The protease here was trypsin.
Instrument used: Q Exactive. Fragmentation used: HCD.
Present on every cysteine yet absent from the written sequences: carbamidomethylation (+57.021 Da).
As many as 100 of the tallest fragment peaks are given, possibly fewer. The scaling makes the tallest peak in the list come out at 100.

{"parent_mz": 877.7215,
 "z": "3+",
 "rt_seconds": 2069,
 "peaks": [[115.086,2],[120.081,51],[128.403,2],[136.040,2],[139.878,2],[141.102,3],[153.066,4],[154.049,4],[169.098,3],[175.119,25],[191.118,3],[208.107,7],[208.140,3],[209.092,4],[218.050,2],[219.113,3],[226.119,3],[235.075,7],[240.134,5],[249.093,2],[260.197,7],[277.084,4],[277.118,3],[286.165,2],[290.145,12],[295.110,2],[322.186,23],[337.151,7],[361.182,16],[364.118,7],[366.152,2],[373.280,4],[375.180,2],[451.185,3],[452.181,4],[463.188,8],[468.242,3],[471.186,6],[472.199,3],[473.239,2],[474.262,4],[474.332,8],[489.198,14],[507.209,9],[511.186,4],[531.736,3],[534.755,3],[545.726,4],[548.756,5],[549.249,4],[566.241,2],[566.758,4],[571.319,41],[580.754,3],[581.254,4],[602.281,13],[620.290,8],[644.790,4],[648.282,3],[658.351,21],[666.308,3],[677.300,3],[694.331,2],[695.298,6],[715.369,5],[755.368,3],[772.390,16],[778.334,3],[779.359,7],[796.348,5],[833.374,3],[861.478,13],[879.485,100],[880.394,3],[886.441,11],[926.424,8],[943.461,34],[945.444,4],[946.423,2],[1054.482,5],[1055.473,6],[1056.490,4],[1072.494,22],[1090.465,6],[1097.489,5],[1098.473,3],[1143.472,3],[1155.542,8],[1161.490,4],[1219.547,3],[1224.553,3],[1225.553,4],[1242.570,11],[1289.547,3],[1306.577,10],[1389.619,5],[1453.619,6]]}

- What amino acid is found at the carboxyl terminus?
  R, arginine.

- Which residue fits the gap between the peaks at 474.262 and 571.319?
  The distance between the peaks is 97.057, which fits the residue mass of proline (P), 97.053.

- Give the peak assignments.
  120.08 [F immonium], 175.12 [y1], 191.12 [int. FA-CO], 208.11 [b2-H2O], 209.09 [b2-NH3], 219.11 [int. FA], 226.12 [b2], 235.08 [int. SM[+15.9949]], 249.09 [int. TM[+15.9949]], 277.08 [int. M[+15.9949]E], 286.17 [y5++], 290.15 [y2], 295.11 [int. M[+15.9949]F], 337.15 [b3-NH3], 361.18 [y3], 364.12 [int. DTM[+15.9949]], 451.19 [b4-H2O], 452.18 [b4-NH3], 472.20 [b8-NH3++], 474.26 [y4], 511.19 [int. DTM[+15.9949]F], 545.73 [b9-NH3++], 571.32 [y5], 580.75 [b10-H2O++], 581.25 [b10-NH3++], 644.79 [y12-H2O++], 658.35 [y6], 695.30 [b6-NH3], 755.37 [y7-NH3], 772.39 [y7], 796.35 [b7-NH3], 886.44 [y8], 926.42 [y9-NH3], 943.46 [y9], 1054.48 [y10-H2O], 1055.47 [y10-NH3], 1072.49 [y10], 1090.47 [b9-NH3], 1155.54 [y11-CH4SO], 1161.49 [b10-NH3], 1219.55 [y11], 1242.57 [y12-CH4SO], 1289.55 [y12-NH3], 1306.58 [y12], 1453.62 [y13]

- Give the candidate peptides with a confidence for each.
  QPQDKDTM[+15.9949]FAFSM[+15.9949]EGNNSPLADR
Posterior probability: 0.99
Lower-ranked matches: none found

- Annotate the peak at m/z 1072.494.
  The signal at m/z 1072.494 is annotated y10: the last 10 residues (EGNNSPLADR), charge 1+.

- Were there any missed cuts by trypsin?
  1 left uncut: after K5.

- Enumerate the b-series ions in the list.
  b2.